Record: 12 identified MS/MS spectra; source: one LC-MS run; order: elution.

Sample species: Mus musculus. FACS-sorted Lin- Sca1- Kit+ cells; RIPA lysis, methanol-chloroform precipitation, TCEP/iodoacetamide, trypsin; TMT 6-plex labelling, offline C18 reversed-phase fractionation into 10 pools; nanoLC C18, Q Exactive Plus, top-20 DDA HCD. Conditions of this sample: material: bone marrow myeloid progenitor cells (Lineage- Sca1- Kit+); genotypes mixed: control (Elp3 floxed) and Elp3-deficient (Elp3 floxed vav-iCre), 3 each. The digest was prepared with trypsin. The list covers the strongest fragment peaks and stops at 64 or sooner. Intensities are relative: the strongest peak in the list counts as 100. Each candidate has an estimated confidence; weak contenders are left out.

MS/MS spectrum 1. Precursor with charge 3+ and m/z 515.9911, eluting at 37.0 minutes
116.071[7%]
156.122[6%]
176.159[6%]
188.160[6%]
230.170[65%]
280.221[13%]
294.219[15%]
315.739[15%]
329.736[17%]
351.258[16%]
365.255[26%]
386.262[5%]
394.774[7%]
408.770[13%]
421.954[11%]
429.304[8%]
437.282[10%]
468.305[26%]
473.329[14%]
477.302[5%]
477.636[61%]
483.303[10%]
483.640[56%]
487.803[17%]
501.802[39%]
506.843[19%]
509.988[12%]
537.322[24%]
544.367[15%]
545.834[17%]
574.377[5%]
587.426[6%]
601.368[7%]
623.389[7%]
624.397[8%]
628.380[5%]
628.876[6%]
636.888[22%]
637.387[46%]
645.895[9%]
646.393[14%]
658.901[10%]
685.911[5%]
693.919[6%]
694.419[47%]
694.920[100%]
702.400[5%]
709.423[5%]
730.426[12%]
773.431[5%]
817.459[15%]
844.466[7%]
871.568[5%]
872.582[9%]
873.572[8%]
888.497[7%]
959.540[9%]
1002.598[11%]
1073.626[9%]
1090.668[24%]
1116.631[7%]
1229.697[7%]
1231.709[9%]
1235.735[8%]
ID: [TMT6plex]-K[TMT6plex]AASGEAK[TMT6plex]P [0.99]
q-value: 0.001 | Order taken from the database: none
Peak identities:
116.07: y1
230.17: whole tag
294.22: b1 2+
329.74: b2 2+
365.26: b3 2+
408.77: b4 2+
437.28: b5 2+
473.33: y2
501.80: b6 2+
509.99: p-H2O 3+
537.32: b7 2+
544.37: y3
587.43: b1
730.43: y5
817.46: y6
888.50: y7
959.54: y8
1002.60: b6
1073.63: b7

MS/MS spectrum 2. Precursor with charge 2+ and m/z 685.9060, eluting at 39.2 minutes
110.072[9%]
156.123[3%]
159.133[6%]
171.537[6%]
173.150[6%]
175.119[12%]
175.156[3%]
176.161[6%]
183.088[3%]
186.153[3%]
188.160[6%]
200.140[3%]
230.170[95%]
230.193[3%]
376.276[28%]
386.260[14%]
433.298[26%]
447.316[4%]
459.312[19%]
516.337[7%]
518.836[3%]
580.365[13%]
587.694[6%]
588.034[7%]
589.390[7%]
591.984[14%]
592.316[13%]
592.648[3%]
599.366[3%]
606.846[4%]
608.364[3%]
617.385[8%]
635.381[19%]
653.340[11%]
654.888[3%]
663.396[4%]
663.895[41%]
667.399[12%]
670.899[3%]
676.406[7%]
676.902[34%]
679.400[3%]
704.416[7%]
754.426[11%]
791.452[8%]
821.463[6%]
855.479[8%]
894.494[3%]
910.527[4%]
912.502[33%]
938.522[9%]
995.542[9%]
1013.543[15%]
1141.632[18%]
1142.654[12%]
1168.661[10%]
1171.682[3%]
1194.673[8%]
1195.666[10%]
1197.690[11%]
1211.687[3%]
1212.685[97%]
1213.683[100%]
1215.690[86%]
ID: TK[TMT6plex]GTSSFGK[TMT6plex] [0.99]
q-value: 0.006 | Order taken from the database: none
Peak identities:
230.17: whole tag
376.28: y1
433.30: y2
459.31: b2
516.34: b3
580.37: y3
589.39: a4
599.37: b4-H2O
617.39: b4
635.38: y8 2+
667.40: y4
676.90: p-H2O 2+
704.42: b5
754.43: y5
791.45: b6
855.48: y6
894.49: y7-H2O
910.53: a7
912.50: y7
938.52: b7
995.54: b8

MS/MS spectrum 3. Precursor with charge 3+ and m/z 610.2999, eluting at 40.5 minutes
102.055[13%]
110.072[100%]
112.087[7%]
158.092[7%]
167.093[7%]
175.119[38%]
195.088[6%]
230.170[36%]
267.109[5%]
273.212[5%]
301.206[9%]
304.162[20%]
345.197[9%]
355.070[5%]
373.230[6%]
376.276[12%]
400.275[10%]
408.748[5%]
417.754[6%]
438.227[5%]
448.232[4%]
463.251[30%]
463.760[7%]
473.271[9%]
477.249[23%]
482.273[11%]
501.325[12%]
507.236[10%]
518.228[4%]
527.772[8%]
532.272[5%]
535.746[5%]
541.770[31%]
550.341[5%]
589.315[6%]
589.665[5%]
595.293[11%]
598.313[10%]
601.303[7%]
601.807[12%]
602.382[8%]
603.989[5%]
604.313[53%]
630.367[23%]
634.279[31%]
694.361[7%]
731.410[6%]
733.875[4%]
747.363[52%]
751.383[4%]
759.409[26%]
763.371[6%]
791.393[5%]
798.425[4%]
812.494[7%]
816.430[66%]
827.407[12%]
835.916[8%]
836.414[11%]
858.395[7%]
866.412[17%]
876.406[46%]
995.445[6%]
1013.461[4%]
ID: [TMT6plex]-AVTEQ[Deamidated]GHELSNEER [0.99]
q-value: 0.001 | Order taken from the database: S10-E12
Peak identities:
102.06: imm(E)
110.07: imm(H)
112.09: imm(R-NH3)
158.09: y1-NH3
167.09: internal-GH-CO
175.12: y1
195.09: internal-GH
230.17: whole tag
267.11: internal-HE
273.21: a1
301.21: b1
304.16: y2
400.28: b2
477.25: b7 2+
501.33: b3
507.24: y8 2+
535.75: y9 2+
541.77: b8 2+
598.31: b9 2+
630.37: b4
634.28: y5
731.41: a5
747.36: y6
759.41: b5
763.37: b12 2+
798.43: b6-H2O
816.43: b6
858.40: y7-H2O
876.41: y7
1013.46: y8

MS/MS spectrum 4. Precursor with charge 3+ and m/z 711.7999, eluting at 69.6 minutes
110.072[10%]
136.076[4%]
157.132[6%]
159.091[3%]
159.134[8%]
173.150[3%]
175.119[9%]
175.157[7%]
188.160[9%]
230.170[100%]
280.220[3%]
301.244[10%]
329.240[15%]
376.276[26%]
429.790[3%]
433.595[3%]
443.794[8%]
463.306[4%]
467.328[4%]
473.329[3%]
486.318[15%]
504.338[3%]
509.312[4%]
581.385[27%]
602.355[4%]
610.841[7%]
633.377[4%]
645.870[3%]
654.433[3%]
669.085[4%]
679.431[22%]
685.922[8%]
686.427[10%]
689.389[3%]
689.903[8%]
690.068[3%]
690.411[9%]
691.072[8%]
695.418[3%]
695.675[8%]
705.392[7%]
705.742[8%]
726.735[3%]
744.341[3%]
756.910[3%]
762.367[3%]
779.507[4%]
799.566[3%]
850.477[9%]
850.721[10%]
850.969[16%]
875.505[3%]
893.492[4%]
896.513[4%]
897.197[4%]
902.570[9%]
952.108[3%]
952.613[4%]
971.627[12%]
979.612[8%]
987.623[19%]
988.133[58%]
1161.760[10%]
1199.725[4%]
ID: [TMT6plex]-VLK[TMT6plex]GDVEK[TMT6plex]LSK[TMT6plex] at M+1 [0.99]
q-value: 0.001 | Order taken from the database: L2-D5, V6-E7, K8-L9
Peak identities:
230.17: whole tag
301.24: a1
329.24: b1
376.28: y1
463.31: y2
467.33: y4 2+
486.32: b5 2+
581.39: y6 2+
902.57: y10 2+
971.63: b5
1161.76: y6
1199.73: b7

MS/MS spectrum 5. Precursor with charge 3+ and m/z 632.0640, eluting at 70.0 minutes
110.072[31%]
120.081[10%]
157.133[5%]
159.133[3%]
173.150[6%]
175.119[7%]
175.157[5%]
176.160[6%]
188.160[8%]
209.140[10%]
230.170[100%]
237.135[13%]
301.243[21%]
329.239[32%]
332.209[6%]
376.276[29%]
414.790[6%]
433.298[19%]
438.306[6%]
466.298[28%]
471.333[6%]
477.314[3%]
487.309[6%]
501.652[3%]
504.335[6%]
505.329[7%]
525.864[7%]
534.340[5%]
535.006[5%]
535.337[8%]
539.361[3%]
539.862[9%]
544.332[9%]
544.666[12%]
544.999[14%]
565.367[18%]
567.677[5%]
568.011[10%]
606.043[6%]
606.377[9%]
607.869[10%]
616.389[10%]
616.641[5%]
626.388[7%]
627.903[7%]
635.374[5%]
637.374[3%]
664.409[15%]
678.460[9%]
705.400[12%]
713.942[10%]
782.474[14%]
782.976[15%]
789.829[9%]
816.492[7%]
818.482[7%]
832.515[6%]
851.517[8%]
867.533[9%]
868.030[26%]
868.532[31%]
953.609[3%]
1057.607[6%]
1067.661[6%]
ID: [TMT6plex]-VHVIFNYK[TMT6plex]GK[TMT6plex] at M+2 [0.99]
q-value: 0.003 | Order taken from the database: Y7-K8
Peak identities:
110.07: imm(H)
120.08: imm(F)
230.17: whole tag
301.24: a1
329.24: b1
376.28: y1
433.30: y2
438.31: a2
466.30: b2
477.31: y4 2+
534.34: y5 2+
565.37: b3
607.87: y6 2+
635.37: internal-NYK[TMT6plex]
664.41: y7 2+
713.94: y8 2+
782.47: y9 2+
782.98: y9 2+ isotope
1067.66: y5

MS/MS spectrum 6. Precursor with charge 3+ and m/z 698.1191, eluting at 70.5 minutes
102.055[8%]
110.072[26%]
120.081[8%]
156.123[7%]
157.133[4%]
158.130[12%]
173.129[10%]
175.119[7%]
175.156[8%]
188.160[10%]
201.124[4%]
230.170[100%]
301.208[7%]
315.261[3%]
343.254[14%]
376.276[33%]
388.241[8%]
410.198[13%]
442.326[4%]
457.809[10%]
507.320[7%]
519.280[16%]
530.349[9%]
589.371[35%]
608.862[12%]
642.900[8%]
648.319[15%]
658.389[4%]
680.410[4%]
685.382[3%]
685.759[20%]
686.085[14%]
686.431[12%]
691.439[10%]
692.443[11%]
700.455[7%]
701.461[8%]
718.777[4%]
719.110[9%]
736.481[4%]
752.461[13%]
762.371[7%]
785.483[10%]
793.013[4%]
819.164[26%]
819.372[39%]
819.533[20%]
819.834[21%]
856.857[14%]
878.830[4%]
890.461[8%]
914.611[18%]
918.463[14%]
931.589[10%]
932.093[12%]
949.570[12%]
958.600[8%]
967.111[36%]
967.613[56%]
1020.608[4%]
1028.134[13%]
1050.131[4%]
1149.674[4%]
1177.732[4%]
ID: [TMT6plex]-LVK[TMT6plex]DK[TMT6plex]EALMK[TMT6plex] at M+1 [0.99]
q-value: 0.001 | Order taken from the database: K3-D4, K5-E6
Peak identities:
102.06: imm(E)
230.17: whole tag
315.26: a1
343.25: b1
376.28: y1
442.33: b2
457.81: b4 2+
507.32: y2
589.37: y6 2+
691.44: y4
692.44: b6-NH3 2+
736.48: b7 2+
793.01: b8 2+
914.61: b4
1177.73: y6

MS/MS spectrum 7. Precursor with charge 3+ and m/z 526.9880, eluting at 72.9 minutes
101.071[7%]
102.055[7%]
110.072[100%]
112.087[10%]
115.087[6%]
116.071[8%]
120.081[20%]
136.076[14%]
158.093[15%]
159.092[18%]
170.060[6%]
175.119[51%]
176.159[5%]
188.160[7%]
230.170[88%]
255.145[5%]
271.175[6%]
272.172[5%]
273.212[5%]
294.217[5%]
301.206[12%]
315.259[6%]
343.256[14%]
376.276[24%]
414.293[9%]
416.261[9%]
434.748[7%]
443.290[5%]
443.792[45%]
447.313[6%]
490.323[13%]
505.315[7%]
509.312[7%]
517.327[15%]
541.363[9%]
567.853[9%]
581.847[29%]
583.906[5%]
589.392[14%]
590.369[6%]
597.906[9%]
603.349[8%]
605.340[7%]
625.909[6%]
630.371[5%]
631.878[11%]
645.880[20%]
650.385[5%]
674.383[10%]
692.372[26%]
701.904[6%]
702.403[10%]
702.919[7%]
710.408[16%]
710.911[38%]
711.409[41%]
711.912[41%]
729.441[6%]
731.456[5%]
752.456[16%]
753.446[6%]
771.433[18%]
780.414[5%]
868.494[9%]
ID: [TMT6plex]-ALK[TMT6plex]DFEQLR at M+1 [0.99]
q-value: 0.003 | Order taken from the database: K3-D4
Peak identities:
101.07: imm(Q)
102.06: imm(E)
112.09: imm(R-NH3)
120.08: imm(F)
158.09: y1-NH3
175.12: y1
230.17: whole tag
271.18: y2-NH3
273.21: a1
301.21: b1
414.29: b2
416.26: y3
443.79: b4 2+
517.33: b5 2+
581.85: b6 2+
630.37: y8-H2O 2+
645.88: b7 2+
692.37: y5

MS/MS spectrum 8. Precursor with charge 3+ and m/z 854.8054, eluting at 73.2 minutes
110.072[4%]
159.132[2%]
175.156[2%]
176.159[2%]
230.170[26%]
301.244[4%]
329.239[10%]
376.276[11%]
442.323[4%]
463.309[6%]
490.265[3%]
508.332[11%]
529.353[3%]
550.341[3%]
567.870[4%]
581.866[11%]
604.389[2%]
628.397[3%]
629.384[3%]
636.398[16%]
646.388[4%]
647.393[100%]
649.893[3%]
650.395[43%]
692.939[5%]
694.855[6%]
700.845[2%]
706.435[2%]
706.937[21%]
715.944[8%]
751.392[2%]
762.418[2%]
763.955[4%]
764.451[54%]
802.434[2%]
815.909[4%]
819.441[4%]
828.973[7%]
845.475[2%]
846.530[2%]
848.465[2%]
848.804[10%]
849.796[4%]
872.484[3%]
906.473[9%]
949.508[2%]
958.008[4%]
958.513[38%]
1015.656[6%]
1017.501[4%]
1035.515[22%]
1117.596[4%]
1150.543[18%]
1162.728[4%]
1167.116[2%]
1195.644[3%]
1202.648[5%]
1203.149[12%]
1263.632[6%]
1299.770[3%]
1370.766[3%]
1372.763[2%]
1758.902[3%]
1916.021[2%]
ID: [TMT6plex]-VLSK[TMT6plex]EFHLN[Deamidated]ESGDPSSK[TMT6plex] [0.99]
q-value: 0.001 | Order taken from the database: K4-E5
Peak identities:
110.07: imm(H)
230.17: whole tag
301.24: a1
329.24: b1
376.28: y1
442.32: b2
463.31: y2
508.33: b5 2+
529.35: b3
550.34: y3
581.87: b6 2+
629.38: y4-H2O
647.39: y4
650.40: b7 2+
700.85: y11 2+
706.94: b8 2+
762.42: y5
764.45: b9 2+
819.44: y6
828.97: b10 2+
848.80: p-H2O 3+
872.48: b11 2+
906.47: y7
949.51: b13-H2O 2+
958.51: b13 2+
1015.66: b5
1017.50: y8-H2O
1035.52: y8
1117.60: y16 2+
1150.54: y9
1162.73: b6
1263.63: y10
1916.02: b13

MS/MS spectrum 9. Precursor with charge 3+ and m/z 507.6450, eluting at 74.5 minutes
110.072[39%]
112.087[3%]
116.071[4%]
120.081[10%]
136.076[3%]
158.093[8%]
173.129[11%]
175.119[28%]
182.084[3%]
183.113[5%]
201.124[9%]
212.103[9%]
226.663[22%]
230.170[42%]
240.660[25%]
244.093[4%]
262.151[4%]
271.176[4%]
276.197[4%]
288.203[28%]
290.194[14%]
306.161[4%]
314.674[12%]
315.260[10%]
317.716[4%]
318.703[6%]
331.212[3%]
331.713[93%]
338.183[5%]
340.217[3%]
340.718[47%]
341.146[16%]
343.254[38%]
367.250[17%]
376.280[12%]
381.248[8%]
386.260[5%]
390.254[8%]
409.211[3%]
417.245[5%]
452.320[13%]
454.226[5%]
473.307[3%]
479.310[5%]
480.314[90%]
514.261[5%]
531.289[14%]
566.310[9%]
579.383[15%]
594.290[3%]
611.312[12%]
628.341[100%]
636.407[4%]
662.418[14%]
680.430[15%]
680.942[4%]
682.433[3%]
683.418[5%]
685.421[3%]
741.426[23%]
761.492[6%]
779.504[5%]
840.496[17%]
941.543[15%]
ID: [TMT6plex]-LHVTVLPNELR at M+1 [0.99]
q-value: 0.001 | Order taken from the database: none
Peak identities:
110.07: imm(H)
112.09: imm(R-NH3)
158.09: y1-NH3
173.13: internal-VT-CO
175.12: y1
183.11: internal-VT-H2O
201.12: internal-VT
212.10: internal-PN
230.17: whole tag
240.66: b2 2+
244.09: internal-NE
271.18: y2-NH3
288.20: y2
290.19: b3 2+
306.16: y5-NH3 2+
314.67: y5 2+
315.26: a1
331.71: b4-H2O 2+
338.18: internal-HVT
340.72: b4 2+
341.15: internal-PNE
343.25: b1
381.25: b5-H2O 2+
390.25: b5 2+
417.25: y3
452.32: a2
454.23: internal-LPNE
480.31: b2
514.26: y4-NH3
531.29: y4
579.38: b3
611.31: y5-NH3
628.34: y5
662.42: b4-H2O
680.43: b4
741.43: y6
761.49: b5-H2O
779.50: b5
840.50: y7
941.54: y8

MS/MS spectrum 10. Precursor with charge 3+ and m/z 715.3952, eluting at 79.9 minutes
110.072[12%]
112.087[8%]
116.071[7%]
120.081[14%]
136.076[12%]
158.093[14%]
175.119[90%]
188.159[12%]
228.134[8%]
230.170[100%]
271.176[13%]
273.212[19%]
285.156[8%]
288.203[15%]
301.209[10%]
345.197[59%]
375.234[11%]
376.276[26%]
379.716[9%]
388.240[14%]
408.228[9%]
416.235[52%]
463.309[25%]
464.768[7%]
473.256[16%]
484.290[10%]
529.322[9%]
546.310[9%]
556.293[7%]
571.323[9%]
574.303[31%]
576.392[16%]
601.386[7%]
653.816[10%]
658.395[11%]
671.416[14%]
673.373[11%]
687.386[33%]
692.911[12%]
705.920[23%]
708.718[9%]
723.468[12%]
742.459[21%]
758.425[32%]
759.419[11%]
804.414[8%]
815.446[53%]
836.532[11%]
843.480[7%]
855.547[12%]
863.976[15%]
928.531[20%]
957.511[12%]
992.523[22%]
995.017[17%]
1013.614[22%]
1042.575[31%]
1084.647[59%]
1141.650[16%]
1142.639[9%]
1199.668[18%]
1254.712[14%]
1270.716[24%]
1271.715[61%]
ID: [TMT6plex]-ADLSGMSGSRDLFISK[TMT6plex] at M+2 [0.99]
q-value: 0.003 | Order taken from the database: S4-G5, S7-D11
Peak identities:
112.09: imm(R-NH3)
120.08: imm(F)
230.17: whole tag
273.21: a1
301.21: b1
376.28: y1
388.24: a2
416.24: b2
463.31: y2
529.32: b3
576.39: y3
653.82: b11 2+
673.37: b5
708.72: p-H2O 3+
723.47: y4
804.41: b6
836.53: y5
863.98: y14 2+

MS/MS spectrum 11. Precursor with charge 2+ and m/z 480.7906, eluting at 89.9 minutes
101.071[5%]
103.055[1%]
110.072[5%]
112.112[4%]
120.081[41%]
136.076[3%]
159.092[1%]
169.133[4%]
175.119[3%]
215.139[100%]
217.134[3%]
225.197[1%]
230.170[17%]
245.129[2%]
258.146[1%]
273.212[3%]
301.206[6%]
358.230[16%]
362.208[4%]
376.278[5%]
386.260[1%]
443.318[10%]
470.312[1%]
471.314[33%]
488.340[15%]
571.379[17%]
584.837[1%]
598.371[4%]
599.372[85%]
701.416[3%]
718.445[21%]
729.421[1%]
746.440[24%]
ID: [TMT6plex]-AGLQFPV [0.95]
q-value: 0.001 | Order taken from the database: P6-V7
Peak identities:
101.07: imm(Q)
120.08: imm(F)
215.14: y2
217.13: internal-FP-CO
230.17: whole tag
245.13: internal-FP
273.21: a1
301.21: b1
358.23: b2
362.21: y3
443.32: a3
471.31: b3
571.38: a4
599.37: b4
718.45: a5
746.44: b5

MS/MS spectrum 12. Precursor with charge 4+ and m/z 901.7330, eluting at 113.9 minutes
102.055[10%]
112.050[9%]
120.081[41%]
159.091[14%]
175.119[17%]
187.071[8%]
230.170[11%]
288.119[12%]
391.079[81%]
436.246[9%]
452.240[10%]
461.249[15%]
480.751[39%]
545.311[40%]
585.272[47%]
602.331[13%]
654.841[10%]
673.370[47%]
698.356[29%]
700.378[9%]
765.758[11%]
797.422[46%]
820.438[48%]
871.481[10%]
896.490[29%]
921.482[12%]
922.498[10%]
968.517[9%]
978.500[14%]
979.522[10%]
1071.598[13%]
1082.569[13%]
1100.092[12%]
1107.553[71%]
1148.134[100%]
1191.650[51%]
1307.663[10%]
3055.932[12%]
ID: [TMT6plex]-VTN[Deamidated]GAFTGEISPGMIK[TMT6plex]DLGATWVVLGHSER at M+2 [0.90]
Order taken from the database: V1-N3, P12-T21, G26-E29
Peak identities:
102.06: imm(E)
120.08: imm(F)
159.09: imm(W)
175.12: y1
187.07: internal-GE
230.17: whole tag
288.12: internal-TGE
545.31: b3
585.27: y5
602.33: b4
673.37: b5
698.36: y6
765.76: y19 3+
797.42: y7
820.44: b6
896.49: y8
921.48: b7
978.50: b8
1082.57: y9
1107.55: b9
1148.13: y19 2+
1191.65: y20 2+
1307.66: b11